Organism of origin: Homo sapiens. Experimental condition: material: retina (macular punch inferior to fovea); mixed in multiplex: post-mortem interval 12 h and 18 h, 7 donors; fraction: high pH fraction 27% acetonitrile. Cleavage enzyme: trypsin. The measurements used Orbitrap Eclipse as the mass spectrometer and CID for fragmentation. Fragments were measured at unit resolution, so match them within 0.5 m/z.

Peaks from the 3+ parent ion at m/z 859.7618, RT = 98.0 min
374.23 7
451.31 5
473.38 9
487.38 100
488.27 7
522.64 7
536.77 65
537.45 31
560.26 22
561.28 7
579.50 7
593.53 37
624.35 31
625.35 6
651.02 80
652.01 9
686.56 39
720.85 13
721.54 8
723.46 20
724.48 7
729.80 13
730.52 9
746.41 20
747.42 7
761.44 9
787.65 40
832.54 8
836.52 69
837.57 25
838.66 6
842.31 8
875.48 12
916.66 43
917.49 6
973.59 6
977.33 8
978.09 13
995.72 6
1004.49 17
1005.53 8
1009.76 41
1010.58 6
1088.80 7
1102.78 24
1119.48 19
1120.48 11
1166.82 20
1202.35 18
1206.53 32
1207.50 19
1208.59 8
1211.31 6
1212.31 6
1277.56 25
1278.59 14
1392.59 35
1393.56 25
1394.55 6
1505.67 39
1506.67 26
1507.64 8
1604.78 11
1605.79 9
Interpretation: [TMTpro]-FGDVLHVIDASDEEWWQAR
ID confidence: very high
Molecular formula: C111[13C]7H170N28[15N]2O35 | Cleavages seen: 16 of 18 | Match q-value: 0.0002 | From protein: Disks large homolog 4 (DLG4, P78352) | Protein positions: 456-474 | Taxon: Homo sapiens | Order not shown by the fragments: F1-D3
Peaks accounted for:
m/z 374.23: y3
m/z 487.38: b6^2
m/z 536.77: b7^2
m/z 560.26: y4
m/z 561.28: y4 13C
m/z 593.53: b8^2
m/z 624.35: b3
m/z 625.35: b3 13C
m/z 651.02: b9^2
m/z 686.56: b10^2
m/z 720.85: b11-18^2
m/z 723.46: b4
m/z 724.48: b4 13C
m/z 729.80: b11^2
m/z 746.41: y5
m/z 747.42: y5 13C
m/z 787.65: b12^2
m/z 836.52: b5
m/z 837.57: b5 13C
m/z 875.48: y6
m/z 916.66: b14^2
m/z 973.59: b6
m/z 977.33: y16^2
m/z 1004.49: y7
m/z 1005.53: y7 13C
m/z 1009.76: b15^2
m/z 1102.78: b16^2
m/z 1119.48: y8
m/z 1120.48: y8 13C
m/z 1166.82: b17^2
m/z 1202.35: b18^2
m/z 1206.53: y9
m/z 1207.50: y9 13C
m/z 1277.56: y10
m/z 1278.59: y10 13C
m/z 1392.59: y11
m/z 1393.56: y11 13C
m/z 1505.67: y12
m/z 1506.67: y12 13C
m/z 1604.78: y13
m/z 1605.79: y13 13C